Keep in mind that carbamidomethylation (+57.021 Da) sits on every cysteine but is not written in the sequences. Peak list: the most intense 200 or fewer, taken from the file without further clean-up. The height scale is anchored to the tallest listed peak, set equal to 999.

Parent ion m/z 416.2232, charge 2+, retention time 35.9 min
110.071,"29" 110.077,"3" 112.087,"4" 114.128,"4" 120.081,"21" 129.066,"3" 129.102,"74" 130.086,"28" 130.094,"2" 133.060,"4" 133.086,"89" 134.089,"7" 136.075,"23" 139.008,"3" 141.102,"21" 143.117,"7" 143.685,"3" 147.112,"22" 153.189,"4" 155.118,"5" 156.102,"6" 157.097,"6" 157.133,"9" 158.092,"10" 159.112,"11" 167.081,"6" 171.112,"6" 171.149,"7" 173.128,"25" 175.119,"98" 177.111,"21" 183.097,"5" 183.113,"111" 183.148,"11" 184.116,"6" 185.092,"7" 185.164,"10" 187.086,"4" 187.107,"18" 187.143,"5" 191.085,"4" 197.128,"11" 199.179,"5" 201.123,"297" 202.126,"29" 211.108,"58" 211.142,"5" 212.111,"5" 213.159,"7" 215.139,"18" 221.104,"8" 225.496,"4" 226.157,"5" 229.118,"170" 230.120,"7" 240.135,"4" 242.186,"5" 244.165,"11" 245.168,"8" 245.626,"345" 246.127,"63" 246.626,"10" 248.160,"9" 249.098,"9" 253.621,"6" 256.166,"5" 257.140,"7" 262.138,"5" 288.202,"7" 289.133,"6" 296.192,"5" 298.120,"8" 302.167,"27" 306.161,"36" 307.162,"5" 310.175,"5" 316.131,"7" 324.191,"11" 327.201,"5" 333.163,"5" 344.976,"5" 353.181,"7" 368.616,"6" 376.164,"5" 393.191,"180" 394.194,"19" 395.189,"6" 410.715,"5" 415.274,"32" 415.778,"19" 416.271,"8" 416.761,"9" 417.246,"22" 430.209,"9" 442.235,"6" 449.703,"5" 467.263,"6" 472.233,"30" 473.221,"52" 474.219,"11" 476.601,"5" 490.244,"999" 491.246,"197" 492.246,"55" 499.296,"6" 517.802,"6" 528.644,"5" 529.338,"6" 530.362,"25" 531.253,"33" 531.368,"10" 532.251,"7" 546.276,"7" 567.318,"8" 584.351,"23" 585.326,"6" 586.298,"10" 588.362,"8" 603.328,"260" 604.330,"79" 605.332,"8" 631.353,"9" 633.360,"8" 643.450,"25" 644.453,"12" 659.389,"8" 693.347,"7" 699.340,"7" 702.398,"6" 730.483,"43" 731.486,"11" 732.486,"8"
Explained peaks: y1 +R 175.119 | y2 +M 306.161 | y3 +S 393.191 | y4 +P 490.244 | y4 2+ 245.626 | y5 +L 603.328 | y5 2+ 302.167 | y6 +V 702.398 | b2 +EV 229.118 | y1-NH3 158.092 | y2-NH3 289.133 | y3-NH3 376.164 | y4-H2O 472.233 | y4-NH3 473.221 | y5-NH3 586.298 | b2-H2O 211.108 | b3-H2O 324.191 | a2 201.123 | int PS-CO 157.097 | int PS-H2O 167.081 | int PS 185.092 | int VL-CO 185.164 | int VL 213.159 | int PSM-H2O 298.120 | int PSM 316.131 | imm R-NH3 112.087 | a2 iso1 202.126 | b2-H2O iso1 212.111 | b2 iso1 230.120 | y4 2+ iso1 246.127 | y4 2+ iso2 246.626 | y2 iso1 307.162 | y3 iso1 394.194 | y4 iso1 491.246 | y4 iso2 492.246 | y5 iso1 604.330 | y5 iso2 605.332
Peptide: EVLPSMR
Confidence in the match: 0.99
PTMs: none
Elemental formula: C35H62N10O11S
Precursor mass error: -0.2 ppm
Matched intensity: 72%
Backbone bonds with an ion: 6 of 6
Protein match: G1/S-specific cyclin-D1 (CCND1, P24385)
Residues: 51-57
Protein's organism: Homo sapiens
Precursor neutral mass: 830.432 Da
Order taken from the database: none

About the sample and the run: The biological source of the sample is Homo sapiens. The proteins had been digested by trypsin. Fragmented by HCD.